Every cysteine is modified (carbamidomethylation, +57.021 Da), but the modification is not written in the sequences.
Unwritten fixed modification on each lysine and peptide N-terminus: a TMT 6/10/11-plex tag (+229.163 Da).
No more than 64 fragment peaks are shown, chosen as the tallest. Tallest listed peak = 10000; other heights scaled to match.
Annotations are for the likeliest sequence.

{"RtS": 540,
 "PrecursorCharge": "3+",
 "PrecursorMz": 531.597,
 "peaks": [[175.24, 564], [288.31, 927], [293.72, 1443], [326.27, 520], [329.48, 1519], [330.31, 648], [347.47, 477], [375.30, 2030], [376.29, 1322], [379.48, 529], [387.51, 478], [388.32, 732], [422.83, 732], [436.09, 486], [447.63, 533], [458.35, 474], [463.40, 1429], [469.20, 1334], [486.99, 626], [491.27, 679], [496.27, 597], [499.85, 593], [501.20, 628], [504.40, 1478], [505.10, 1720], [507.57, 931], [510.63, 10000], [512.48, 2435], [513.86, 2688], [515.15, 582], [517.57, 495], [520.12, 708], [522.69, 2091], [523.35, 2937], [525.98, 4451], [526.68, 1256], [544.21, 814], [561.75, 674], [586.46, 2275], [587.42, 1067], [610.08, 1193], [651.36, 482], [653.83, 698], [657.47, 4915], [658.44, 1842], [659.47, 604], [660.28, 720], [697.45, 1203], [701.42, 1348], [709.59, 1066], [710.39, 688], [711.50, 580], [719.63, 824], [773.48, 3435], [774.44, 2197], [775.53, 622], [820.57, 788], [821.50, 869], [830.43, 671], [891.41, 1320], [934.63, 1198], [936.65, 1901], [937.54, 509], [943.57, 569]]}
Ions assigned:
175.24 → y1
288.31 → y2
375.30 → y3
512.48 → y4
773.48 → y6
387.51 → y6++
936.65 → y7
469.20 → y7++
504.40 → y8++
586.46 → b3
657.47 → b4
329.48 → b4++
820.57 → b5
934.63 → b6
610.08 → b8++
525.98 → prec-H2O+++
587.42 → b3 isotope
658.44 → b4 isotope
774.44 → y6 isotope
937.54 → y7 isotope
Putative peptide: QNNAYNM[Oxidation]HSIR 99%
Mods: oxidation on M7; Calculated monoisotopic mass: 1591.7728 Da; Bonds covered: 8 of 10; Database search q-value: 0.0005; From protein: Serine/threonine-protein phosphatase 2A 56 kDa regulatory subunit alpha isoform (Ppp2r5a, Q6PD03)

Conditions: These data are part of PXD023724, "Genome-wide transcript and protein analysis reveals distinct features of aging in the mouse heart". The sample material stems from Mus musculus. Sample details: strain: Diversity Outbred; material: heart; mixed in run: 10 mice of ages 6, 12 and 18 months, both sexes. Proteins were cut into peptides with trypsin. Data were collected with CID fragmentation on Orbitrap Fusion. Fragment masses are of low resolution, good to about 0.5 m/z.